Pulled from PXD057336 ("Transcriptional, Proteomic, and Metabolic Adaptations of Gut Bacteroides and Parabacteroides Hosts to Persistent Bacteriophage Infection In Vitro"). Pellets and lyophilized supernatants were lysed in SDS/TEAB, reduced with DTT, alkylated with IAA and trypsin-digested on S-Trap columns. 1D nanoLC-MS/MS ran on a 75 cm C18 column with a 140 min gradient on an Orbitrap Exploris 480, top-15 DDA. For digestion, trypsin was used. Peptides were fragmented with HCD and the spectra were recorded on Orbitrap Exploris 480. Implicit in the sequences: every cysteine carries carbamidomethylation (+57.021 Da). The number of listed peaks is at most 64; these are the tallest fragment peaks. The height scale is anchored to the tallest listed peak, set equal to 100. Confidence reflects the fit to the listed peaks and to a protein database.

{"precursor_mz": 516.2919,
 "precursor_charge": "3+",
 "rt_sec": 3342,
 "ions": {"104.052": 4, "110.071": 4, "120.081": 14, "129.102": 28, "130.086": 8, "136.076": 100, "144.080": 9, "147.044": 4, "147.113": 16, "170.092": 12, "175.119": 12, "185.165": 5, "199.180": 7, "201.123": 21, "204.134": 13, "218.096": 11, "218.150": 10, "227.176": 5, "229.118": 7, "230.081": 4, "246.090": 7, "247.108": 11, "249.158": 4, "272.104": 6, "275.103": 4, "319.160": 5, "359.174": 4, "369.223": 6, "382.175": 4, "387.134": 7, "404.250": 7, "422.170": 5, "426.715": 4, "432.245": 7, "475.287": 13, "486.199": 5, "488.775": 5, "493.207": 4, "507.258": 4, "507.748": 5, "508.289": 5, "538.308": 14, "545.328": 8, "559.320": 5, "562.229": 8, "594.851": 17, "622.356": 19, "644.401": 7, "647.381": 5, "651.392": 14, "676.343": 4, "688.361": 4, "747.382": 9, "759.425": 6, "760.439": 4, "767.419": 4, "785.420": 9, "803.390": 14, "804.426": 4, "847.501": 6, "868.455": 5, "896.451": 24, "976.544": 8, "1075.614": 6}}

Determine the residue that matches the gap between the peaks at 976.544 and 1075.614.
A difference of 99.070 is observed; it matches valine (V), residue mass 99.068.

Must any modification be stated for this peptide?
The answer is no.

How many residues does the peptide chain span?
Number of residues: 13.

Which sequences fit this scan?
1. NMLIVESLTDKKR - secure, 99%

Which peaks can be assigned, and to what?
104.052 = imm M, 175.119 = y1, 218.096 = a2, 246.090 = b2, 359.174 = b3, 488.775 = y8^2+, 538.308 = y9^2+, 594.851 = y10^2+, 647.381 = y5, 651.392 = y11^2+, 847.501 = y7, 976.544 = y8, 1075.614 = y9

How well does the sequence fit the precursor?
Referenced to the computed m/z of 516.2922, the error is -0.6 ppm.

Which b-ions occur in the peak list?
b2 and b3.

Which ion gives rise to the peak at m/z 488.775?
You are looking at y8^2+ at m/z 488.775, which corresponds to the last 8 residues (ESLTDKKR), charge 2+.